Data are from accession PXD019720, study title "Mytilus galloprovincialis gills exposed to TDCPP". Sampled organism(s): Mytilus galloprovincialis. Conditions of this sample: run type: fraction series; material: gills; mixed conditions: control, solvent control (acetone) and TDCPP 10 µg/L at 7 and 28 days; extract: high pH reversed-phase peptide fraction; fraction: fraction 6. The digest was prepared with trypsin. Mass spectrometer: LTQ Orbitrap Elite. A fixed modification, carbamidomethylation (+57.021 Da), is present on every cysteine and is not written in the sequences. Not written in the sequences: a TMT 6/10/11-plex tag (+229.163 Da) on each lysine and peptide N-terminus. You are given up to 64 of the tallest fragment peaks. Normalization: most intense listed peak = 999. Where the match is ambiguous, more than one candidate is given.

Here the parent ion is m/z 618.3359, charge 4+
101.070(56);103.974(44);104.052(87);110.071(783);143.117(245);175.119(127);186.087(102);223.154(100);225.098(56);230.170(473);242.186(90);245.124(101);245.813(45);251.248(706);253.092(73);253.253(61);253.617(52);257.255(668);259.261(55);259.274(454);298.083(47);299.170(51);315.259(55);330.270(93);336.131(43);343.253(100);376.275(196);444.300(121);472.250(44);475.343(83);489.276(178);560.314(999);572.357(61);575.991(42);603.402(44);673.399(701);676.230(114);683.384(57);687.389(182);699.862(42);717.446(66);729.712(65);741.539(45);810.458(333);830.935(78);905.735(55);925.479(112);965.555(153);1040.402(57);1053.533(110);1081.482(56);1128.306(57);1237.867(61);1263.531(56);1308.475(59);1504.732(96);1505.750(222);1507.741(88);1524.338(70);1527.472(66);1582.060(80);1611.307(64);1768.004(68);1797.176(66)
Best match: LTQDKQNMQDHIANISR [confident]
PTMs: only the fixed ones
Elemental formula: C98[13C]8H178N30[15N]2O33S
Calculated monoisotopic mass: 2469.3164 Da
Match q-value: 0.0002
Protein match: Rootletin (MGAL_10B000947, A0A8B6DRF6)
Neutral mass: 2469.314 Da
Stretches of unproven order: K5-M8, N14-S16
Matched peaks:
101.070(56) (Q immonium);103.974(44) (unknown);104.052(87) (M immonium);110.071(783) (H immonium);143.117(245) (unknown);175.119(127) (y1);186.087(102) (int(AN));223.154(100) (unknown);225.098(56) (int(DH-CO));230.170(473) (intact tag);242.186(90) (unknown);245.124(101) (y2-NH3);245.813(45) (unknown);251.248(706) (unknown);253.092(73) (int(DH));253.253(61) (unknown);253.617(52) (unknown);257.255(668) (unknown);259.261(55) (unknown);259.274(454) (unknown);298.083(47) (unknown);299.170(51) (int(IAN));315.259(55) (a1);330.270(93) (unknown);336.131(43) (unknown);343.253(100) (b1);376.275(196) (unknown);444.300(121) (b2);472.250(44) (y4-NH3);475.343(83) (unknown);489.276(178) (y4);560.314(999) (y5);572.357(61) (b3);575.991(42) (unknown);603.402(44) (unknown);673.399(701) (y6);676.230(114) (unknown);683.384(57) (unknown);687.389(182) (b4);699.862(42) (unknown);717.446(66) (unknown);729.712(65) (unknown);741.539(45) (unknown);810.458(333) (y7);830.935(78) (b10++);905.735(55) (unknown);925.479(112) (y8);965.555(153) (unknown);1040.402(57) (unknown);1053.533(110) (y9);1081.482(56) (unknown);1128.306(57) (unknown);1237.867(61) (unknown);1263.531(56) (unknown);1308.475(59) (unknown);1504.732(96) (unknown);1505.750(222) (unknown);1507.741(88) (unknown);1524.338(70) (unknown);1527.472(66) (unknown);1582.060(80) (unknown);1611.307(64) (unknown);1768.004(68) (unknown);1797.176(66) (unknown)